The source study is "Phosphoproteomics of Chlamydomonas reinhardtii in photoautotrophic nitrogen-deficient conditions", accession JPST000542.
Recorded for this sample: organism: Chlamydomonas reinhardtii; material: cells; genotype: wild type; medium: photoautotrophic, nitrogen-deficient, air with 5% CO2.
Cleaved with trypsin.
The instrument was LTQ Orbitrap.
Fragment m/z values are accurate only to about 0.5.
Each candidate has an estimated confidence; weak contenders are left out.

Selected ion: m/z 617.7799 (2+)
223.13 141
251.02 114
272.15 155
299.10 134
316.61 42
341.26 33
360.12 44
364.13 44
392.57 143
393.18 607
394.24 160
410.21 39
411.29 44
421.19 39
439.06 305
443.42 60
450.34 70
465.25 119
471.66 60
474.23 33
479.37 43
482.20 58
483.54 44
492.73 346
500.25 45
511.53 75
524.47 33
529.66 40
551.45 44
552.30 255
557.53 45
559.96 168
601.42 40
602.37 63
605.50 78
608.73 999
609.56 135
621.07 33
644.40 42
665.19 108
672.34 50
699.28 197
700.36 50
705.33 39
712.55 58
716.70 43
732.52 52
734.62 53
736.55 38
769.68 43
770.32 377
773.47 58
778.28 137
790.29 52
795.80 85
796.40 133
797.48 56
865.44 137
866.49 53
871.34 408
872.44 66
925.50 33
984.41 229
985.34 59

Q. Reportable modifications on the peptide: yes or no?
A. Yes - oxidation on M6 and phosphorylation on S8.

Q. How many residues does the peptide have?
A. A total of 10 residues.

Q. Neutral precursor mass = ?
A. (m/z − 1.00728) × 2 = 1233.545 Da.

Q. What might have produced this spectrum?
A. SYLTAM(ox)LS(ph)PR
Match confidence: near certain

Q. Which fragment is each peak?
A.
* 223.13 = a2
* 251.02 = b2
* 272.15 = y2
* 341.26 = y3-H3PO4
* 364.13 = b3
* 421.19 = y3-H2O
* 439.06 = y3
* 465.25 = b4
* 492.73 = y8 2+
* 552.30 = y4
* 601.42 = y5-H3PO4
* 608.73 = precursor-H2O 2+
* 665.19 = b6-H2O
* 672.34 = y6-H3PO4
* 699.28 = y5
* 700.36 = y5 isotope
* 770.32 = y6
* 773.47 = y7-H3PO4
* 778.28 = b7-H2O
* 796.40 = b7
* 797.48 = b7 isotope
* 865.44 = b8-H3PO4
* 866.49 = b8-H3PO4 isotope
* 871.34 = y7
* 872.44 = y7 isotope
* 984.41 = y8
* 985.34 = y8 isotope

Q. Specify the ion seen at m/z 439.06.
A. That's y3 at m/z 439.06, in other words the last 3 residues (SPR), charge 1+.

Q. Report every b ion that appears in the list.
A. b2, b3, b4 and b7.